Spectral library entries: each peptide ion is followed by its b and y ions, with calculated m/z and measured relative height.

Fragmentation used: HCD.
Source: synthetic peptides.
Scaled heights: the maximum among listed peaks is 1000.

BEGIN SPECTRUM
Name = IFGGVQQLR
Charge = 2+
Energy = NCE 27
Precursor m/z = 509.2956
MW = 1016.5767
#m/z (Th);rel. int.;Ion
175.119;41;y1
261.160;262;b2
272.664;9;y4²⁺
288.203;29;y2
318.181;41;b3
322.198;8;y5²⁺
350.709;8;y6²⁺
375.203;20;b4
379.219;26;y7²⁺
416.262;52;y3
452.754;202;y8²⁺
474.271;12;b5
544.320;163;y4
602.330;3;b6
643.389;34;y5
700.410;89;y6
730.388;6;b7
757.432;1000;y7
843.472;2;b8
904.500;218;y8
END SPECTRUM

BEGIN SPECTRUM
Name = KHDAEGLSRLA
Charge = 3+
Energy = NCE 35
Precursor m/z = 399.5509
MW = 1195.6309
#m/z (Th);rel. int.;Ion
191.098;54;b3²⁺
203.139;42;y2
223.640;7;y4²⁺
226.616;24;b4²⁺
266.161;61;b2
280.182;20;y5²⁺
291.138;34;b5²⁺
319.648;39;b6²⁺
359.240;67;y3
381.188;110;b3
446.272;1000;y4
452.225;64;b4
497.757;10;b9²⁺
534.775;5;y10²⁺
559.356;145;y5
581.268;18;b5
616.378;374;y6
638.289;99;b6
745.420;29;y7
816.457;6;y8
931.484;4;y9
END SPECTRUM

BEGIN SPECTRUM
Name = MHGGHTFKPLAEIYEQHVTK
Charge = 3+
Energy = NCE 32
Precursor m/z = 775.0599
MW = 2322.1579
#m/z (Th);rel. int.;Ion
147.113;90;y1
248.160;305;y2
269.107;1000;b2
326.128;152;b3
347.229;150;y3
383.150;73;b4
448.713;70;b8²⁺
484.288;212;y4
497.240;68;b9²⁺
520.208;186;b5
612.346;123;y5
621.256;101;b6
653.822;153;b12²⁺
710.364;70;b13²⁺
714.380;82;y12²⁺
741.389;203;y6
768.325;267;b7
778.428;114;y13²⁺
856.417;85;b15²⁺
896.420;257;b8
904.452;521;y7
920.446;138;b16²⁺
1017.536;245;y8
1028.036;162;y18²⁺
1038.510;90;b18²⁺
1096.566;67;y19²⁺
1146.579;233;y9
1217.616;340;y10
1306.636;81;b12
1330.700;118;y11
1427.753;299;y12
END SPECTRUM

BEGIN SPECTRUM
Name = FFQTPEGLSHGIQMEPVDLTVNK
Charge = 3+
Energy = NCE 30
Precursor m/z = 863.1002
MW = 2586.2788
#m/z (Th);rel. int.;Ion
147.113;188;y1
261.156;679;y2
295.144;826;b2
360.224;280;y3
423.203;673;b3
443.256;213;y8²⁺
461.272;312;y4
524.250;411;b4
574.356;369;y5
621.303;119;b5
689.383;267;y6
790.909;124;y14²⁺
834.425;145;y15²⁺
885.504;954;y8
890.967;98;y16²⁺
919.477;219;y17²⁺
1014.547;258;y9
1032.525;1000;y19²⁺
1083.049;265;y20²⁺
1273.646;150;y11
1443.751;191;y13
END SPECTRUM

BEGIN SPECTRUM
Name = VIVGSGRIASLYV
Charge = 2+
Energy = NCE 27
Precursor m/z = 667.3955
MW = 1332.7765
#m/z (Th);rel. int.;Ion
118.086;73;y1
213.160;875;b2
281.150;664;y2
312.228;96;b3
369.250;26;b4
394.234;16;y3
427.266;18;b9²⁺
456.282;12;b5
470.782;113;b10²⁺
481.266;18;y4
527.324;34;b11²⁺
552.303;33;y5
561.319;58;y11²⁺
608.856;47;b12²⁺
669.404;35;b7
782.488;36;b8
821.488;11;y7
853.525;120;b9
878.509;93;y8
940.557;184;b10
965.541;110;y9
1022.563;606;y10
1053.641;771;b11
1121.631;1000;y11
1216.705;83;b12
1234.715;24;y12
END SPECTRUM

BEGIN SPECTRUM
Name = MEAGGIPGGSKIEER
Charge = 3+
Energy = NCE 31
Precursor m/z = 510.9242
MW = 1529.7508
#m/z (Th);rel. int.;Ion
175.119;31;y1
261.090;247;b2
304.162;65;y2
332.127;32;b3
409.722;21;y7²⁺
433.204;21;y3
438.233;50;y8²⁺
486.759;1000;y9²⁺
543.301;29;y10²⁺
546.288;28;y4
571.812;20;y11²⁺
600.323;102;y12²⁺
635.841;188;y13²⁺
674.383;18;y5
700.362;56;y14²⁺
761.415;21;y6
818.437;25;y7
875.458;66;y8
972.511;645;y9
END SPECTRUM

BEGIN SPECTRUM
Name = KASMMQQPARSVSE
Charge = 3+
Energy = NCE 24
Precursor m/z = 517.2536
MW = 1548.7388
#m/z (Th);rel. int.;Ion
148.060;343;y1
200.139;13;b2
235.092;247;y2
275.130;16;b5²⁺
287.171;16;b3
339.159;217;b6²⁺
373.196;358;y7²⁺
403.188;126;b7²⁺
418.212;155;b4
437.225;7;y8²⁺
501.254;18;y9²⁺
549.252;281;b5
565.284;25;b10²⁺
577.294;31;y5
608.800;42;b11²⁺
648.331;50;y6
658.334;299;b12²⁺
675.811;8;y12²⁺
677.311;270;b6
701.850;199;b13²⁺
745.384;1000;y7
805.370;108;b7
873.442;64;y8
END SPECTRUM

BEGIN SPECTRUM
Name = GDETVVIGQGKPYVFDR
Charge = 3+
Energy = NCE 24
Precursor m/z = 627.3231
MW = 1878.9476
#m/z (Th);rel. int.;Ion
173.056;117;b2
175.119;36;y1
302.098;65;b3
398.703;107;y6²⁺
403.146;103;b4
437.214;11;y3
491.261;17;y8²⁺
502.214;126;b5
536.283;16;y4
555.291;46;y9²⁺
583.801;423;y10²⁺
601.283;72;b6
640.343;417;y11²⁺
689.878;1000;y12²⁺
699.346;20;y5
714.367;65;b7
739.412;419;y13²⁺
789.936;312;y14²⁺
796.399;255;y6
854.457;80;y15²⁺
981.515;13;y8
END SPECTRUM

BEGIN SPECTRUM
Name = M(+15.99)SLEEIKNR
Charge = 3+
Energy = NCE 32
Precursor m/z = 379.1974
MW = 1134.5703
#m/z (Th);rel. int.;Ion
175.119;788;y1
209.132;139;y3²⁺
235.075;63;b2
265.674;379;y4²⁺
289.162;552;y2
330.195;128;y5²⁺
348.159;37;b3
394.717;505;y6²⁺
417.257;1000;y3
451.259;258;y7²⁺
494.775;67;y8²⁺
530.341;532;y4
659.383;692;y5
788.426;393;y6
END SPECTRUM

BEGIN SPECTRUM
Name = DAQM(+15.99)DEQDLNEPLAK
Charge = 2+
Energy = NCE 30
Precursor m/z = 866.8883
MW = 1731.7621
#m/z (Th);rel. int.;Ion
147.113;244;y1
187.071;222;b2
218.150;305;y2
315.130;370;b3
331.234;96;y3
428.287;1000;y4
462.165;239;b4
557.329;269;y5
577.192;89;b5
671.372;360;y6
773.856;157;y13²⁺
784.456;240;y7
809.375;99;y14²⁺
899.483;518;y8
1027.542;337;y9
1156.584;202;y10
1271.611;485;y11
1418.647;259;y12
END SPECTRUM

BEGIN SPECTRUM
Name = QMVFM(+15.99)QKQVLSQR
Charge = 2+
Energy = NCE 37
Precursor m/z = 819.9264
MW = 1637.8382
#m/z (Th);rel. int.;Ion
175.119;791;y1
260.106;632;b2
303.178;191;y2
359.175;342;b3
390.210;287;y3
503.294;472;y4
602.362;560;y5
730.421;1000;y6
858.516;679;y7
986.574;651;y8
END SPECTRUM

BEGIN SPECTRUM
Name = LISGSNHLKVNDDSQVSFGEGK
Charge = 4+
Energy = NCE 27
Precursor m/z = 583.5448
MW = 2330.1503
#m/z (Th);rel. int.;Ion
147.113;54;y1
204.134;113;y2
227.175;218;b2
312.653;38;y6²⁺
390.198;200;y4
494.251;29;b14³⁺
527.246;32;y10²⁺
536.937;33;b15³⁺
537.267;282;y5
624.299;817;y6
625.306;164;y17³⁺
673.324;32;y19³⁺
702.335;1000;y20³⁺
723.367;464;y7
740.029;80;y21³⁺
740.873;111;b14²⁺
755.363;35;y14²⁺
804.902;262;b15²⁺
851.426;57;y8
854.437;73;b16²⁺
880.434;27;y16²⁺
938.458;50;y9
1053.485;41;y10
1168.512;31;y11
END SPECTRUM

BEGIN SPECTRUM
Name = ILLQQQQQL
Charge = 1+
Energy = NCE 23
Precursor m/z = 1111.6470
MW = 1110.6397
#m/z (Th);rel. int.;Ion
227.175;33;b2
260.160;43;y2
340.259;24;b3
388.219;71;y3
468.318;98;b4
516.278;269;y4
596.377;336;b5
644.336;424;y5
724.435;705;b6
772.395;325;y6
852.494;849;b7
885.479;382;y7
980.552;1000;b8
998.563;45;y8
END SPECTRUM

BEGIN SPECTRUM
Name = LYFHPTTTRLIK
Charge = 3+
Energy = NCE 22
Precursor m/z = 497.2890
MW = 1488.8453
#m/z (Th);rel. int.;Ion
147.113;28;y1
260.197;3;y2
277.155;184;b2
366.242;4;y6²⁺
380.195;4;b6²⁺
424.223;14;b3
465.293;191;y8²⁺
533.822;182;y9²⁺
559.293;6;b9²⁺
561.282;35;b4
607.356;1000;y10²⁺
615.835;23;b10²⁺
630.430;4;y5
672.377;60;b11²⁺
688.888;488;y11²⁺
731.477;12;y6
832.525;7;y7
929.578;124;y8
END SPECTRUM